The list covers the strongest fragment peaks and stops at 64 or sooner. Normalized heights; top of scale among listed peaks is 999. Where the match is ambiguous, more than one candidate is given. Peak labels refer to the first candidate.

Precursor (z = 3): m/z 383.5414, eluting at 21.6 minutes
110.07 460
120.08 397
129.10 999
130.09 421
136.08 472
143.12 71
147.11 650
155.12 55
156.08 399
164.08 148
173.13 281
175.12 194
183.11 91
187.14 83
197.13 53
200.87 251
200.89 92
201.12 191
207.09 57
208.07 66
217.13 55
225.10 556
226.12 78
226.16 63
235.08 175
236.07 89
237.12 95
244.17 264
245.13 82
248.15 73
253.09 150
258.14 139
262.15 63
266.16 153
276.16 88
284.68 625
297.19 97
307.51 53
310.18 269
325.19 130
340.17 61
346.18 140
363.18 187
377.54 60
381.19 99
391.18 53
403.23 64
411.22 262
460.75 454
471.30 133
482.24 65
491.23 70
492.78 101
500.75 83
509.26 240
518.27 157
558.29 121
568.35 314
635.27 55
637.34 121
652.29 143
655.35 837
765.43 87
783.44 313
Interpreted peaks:
110.07  Imm-H
120.08  Imm-F
129.10  y1-H2O
130.09  y1-NH3
136.08  Imm-Y
147.11  y1
201.12  a2
217.13  int PF-CO
225.10  int N[Deamidated]H-CO
226.16  int KP
245.13  int PF
253.09  int N[Deamidated]H
266.16  int HK
307.51  y7³⁺
310.18  y2
377.54  precursor-H2O³⁺
381.19  int N[Deamidated]HK
411.22  y3
460.75  y7²⁺
509.26  y8-H2O²⁺
518.27  y8²⁺
558.29  y4
637.34  y5-H2O
655.35  y5
765.43  y6-H2O
783.44  y6
Best hit: LN[Deamidated]HKPFTYK
Posterior probability: 99%
Next best: n/a
Elemental formula: C55H81N13O14
Calculated monoisotopic mass: 1147.6026 Da
Precursor error: -0.2 ppm
Order not shown by the fragments: none

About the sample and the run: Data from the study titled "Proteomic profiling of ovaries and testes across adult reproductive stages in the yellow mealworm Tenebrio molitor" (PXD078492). Taxonomy: Tenebrio molitor. Recorded for this sample: material: ovary; time: 1 days post-eclosion. Proteolysis: trypsin. Measured on Q Exactive HF (HCD).